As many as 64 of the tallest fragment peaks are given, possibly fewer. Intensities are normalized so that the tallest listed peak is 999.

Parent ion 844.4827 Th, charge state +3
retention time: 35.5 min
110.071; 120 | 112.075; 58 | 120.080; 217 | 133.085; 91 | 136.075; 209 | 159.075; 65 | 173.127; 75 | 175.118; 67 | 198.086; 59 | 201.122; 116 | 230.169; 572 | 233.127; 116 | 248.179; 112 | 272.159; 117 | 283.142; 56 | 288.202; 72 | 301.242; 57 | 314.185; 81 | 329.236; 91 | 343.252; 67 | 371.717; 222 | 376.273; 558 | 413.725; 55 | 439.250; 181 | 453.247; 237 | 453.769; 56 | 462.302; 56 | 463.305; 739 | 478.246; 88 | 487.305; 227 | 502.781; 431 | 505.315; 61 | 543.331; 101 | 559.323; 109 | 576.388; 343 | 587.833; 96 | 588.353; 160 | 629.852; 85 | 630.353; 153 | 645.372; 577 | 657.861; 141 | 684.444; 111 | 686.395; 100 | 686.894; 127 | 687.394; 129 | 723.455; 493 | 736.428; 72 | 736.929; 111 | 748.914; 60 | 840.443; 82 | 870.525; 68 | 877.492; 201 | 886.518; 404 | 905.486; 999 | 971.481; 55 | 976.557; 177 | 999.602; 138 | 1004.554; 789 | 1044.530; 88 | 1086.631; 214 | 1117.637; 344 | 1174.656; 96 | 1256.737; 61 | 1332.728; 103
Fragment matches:
immonium F 120.080
immonium Y 136.075
internal TG 159.075
internal VT-CO 173.127
internal VT 201.122
tag ion 230.169
internal LGT 272.159
y1 376.273
y2 463.305
b3 487.305
y3 576.388
b4 588.353
b5 645.372
y4 723.455
a7 877.492
y5 886.518
b7 905.486
a8 976.557
y6 999.602
b8 1004.554
y7 1086.631
b9 1117.637
b10 1174.656
y9 1256.737
b12 1332.728
Peptide matches:
1. [+229.1629]-TGVTGPYVLGTGLSLYFLSK[+229.1629] [99%]
PTMs: a TMT 6/10/11-plex tag on the N-terminus and a TMT 6/10/11-plex tag on K20 | Share of listed intensity explained: 66% | Cleavages seen: 16 of 19 | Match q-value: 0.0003

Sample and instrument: The enzyme used for digestion was trypsin. Acquired with HCD fragmentation.